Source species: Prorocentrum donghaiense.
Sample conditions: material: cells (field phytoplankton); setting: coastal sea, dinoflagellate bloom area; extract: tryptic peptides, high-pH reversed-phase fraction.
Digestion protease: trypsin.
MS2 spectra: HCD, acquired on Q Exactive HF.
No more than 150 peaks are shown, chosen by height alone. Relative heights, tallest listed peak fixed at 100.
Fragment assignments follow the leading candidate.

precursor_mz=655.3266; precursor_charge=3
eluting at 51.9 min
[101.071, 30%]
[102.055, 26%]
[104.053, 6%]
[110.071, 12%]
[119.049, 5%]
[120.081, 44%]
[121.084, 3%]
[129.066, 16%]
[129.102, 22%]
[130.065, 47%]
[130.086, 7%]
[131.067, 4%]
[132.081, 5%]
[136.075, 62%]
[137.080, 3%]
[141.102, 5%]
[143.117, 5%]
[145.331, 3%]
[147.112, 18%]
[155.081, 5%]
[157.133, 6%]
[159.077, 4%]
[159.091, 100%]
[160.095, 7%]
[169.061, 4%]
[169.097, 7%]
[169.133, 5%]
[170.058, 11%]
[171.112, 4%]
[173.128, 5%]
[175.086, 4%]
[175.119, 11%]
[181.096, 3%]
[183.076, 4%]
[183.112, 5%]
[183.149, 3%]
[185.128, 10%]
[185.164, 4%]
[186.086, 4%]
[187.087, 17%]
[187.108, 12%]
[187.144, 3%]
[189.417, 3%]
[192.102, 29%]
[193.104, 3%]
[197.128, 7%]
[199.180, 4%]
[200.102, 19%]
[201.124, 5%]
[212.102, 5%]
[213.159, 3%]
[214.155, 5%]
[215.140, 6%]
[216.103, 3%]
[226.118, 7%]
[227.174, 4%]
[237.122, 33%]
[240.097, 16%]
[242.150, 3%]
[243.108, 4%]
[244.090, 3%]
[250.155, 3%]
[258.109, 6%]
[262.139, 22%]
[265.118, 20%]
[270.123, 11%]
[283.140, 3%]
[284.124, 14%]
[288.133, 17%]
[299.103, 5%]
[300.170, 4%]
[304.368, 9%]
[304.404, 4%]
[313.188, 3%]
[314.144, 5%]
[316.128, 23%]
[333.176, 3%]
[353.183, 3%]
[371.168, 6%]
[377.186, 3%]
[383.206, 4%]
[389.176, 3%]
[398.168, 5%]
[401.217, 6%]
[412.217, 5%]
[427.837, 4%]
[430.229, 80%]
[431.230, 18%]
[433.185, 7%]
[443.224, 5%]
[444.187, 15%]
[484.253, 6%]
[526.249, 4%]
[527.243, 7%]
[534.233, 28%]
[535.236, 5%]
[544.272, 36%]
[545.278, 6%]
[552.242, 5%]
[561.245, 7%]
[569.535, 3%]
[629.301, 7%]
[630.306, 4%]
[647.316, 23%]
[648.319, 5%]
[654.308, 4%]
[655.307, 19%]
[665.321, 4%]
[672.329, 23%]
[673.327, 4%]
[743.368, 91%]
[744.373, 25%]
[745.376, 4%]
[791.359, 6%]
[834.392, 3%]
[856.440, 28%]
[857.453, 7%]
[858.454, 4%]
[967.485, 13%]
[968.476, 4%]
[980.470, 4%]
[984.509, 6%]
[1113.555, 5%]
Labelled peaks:
147.112,y1
262.139,y2
333.176,y3
430.229,y4
544.272,y5
672.329,y6
743.368,y7
984.509,y9
1113.555,y10
265.118,b2
552.242,b4
665.321,b5
129.102,y1-18
130.086,y1-17
412.217,y4-18
527.243,y5-17
967.485,y9-17
433.185,b3-18
534.233,b4-18
647.316,b5-18
237.122,a2
141.102,int(PA-28)
157.133,int(IA-28)
169.097,int(PA)
185.128,int(IA)
187.144,int(TI-28)
197.128,int(TI-18)
200.102,int(AQ)
212.102,int(NP)
214.155,int(QI-28)
215.140,int(TI)
240.097,int(EQ-18)
242.150,int(QI)
243.108,int(QN)
258.109,int(EQ)
270.123,int(TW-18)
283.140,int(NPA)
284.124,int(PAD)
288.133,int(TW)
300.170,int(IW)
313.188,int(QIA)
314.144,int(AQN)
316.128,int(WE)
383.206,int(WTI-18)
398.168,int(NPAD)
401.217,int(WTI)
444.187,int(WEQ)
101.071,imm. Q
102.055,imm. E
136.075,imm. Y
159.091,imm. W
137.080,imm. Y+i
160.095,imm. W+i
431.230,y4+i
535.236,b4-18+i
545.278,y5+i
648.319,b5-18+i
673.327,y6+i
744.373,y7+i
745.376,y7+2i
Match: YTWTIWEQIAQNPADK
Confidence: 0.90
Molecular formula: C91H130N22O27
Theoretical neutral mass: 1962.9476 Da
Share of listed intensity explained: 67%
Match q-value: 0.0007
Protein match: Uncharacterized protein (PCOR1329_LOCUS56424, A0ABN9VDT8)
Protein positions: 43-58